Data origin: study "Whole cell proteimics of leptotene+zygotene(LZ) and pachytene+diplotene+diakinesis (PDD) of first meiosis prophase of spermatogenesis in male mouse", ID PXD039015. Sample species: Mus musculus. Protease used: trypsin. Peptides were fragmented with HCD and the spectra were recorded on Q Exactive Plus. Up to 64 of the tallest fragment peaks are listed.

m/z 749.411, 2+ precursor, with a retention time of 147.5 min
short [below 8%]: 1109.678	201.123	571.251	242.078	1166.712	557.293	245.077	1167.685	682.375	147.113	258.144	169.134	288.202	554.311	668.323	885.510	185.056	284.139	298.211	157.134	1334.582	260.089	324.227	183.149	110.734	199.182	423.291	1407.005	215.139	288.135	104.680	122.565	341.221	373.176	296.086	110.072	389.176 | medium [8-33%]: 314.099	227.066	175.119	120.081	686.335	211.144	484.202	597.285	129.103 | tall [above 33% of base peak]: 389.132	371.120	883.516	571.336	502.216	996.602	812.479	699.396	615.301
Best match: (ac)-SDSGLLALQPWIR
Conf.: secure, 99%
Calculated mass: 1496.7987 Da; Matched intensity: 85%; Bonds covered: 10 of 12; Protein match: Adrenocortical dysplasia protein (Acd, Q5EE38); Location: 2-14; Measured neutral mass: 1496.807 Da
Labelled peaks:
| m/z | ion |
|---|---|
| 175.12 | y1 |
| 227.07 | b2-H2O |
| 242.08 | DSG-H2O internal |
| 245.08 | b2 |
| 258.14 | SGL internal |
| 260.09 | DSG internal |
| 284.14 | PW internal |
| 288.20 | y2 |
| 298.21 | LLA internal |
| 314.10 | b3-H2O |
| 371.12 | b4-H2O |
| 373.18 | DSGL internal |
| 389.13 | b4 |
| 484.20 | b5-H2O |
| 502.22 | b5 |
| 554.31 | y4-NH3 |
| 571.34 | y4 |
| 597.29 | b6-H2O |
| 615.30 | b6 |
| 668.32 | b7-H2O |
| 682.38 | y5-NH3 |
| 686.34 | b7 |
| 699.40 | y5 |
| 812.48 | y6 |
| 883.52 | y7 |
| 996.60 | y8 |
| 1109.68 | y9 |
| 1166.71 | y10 |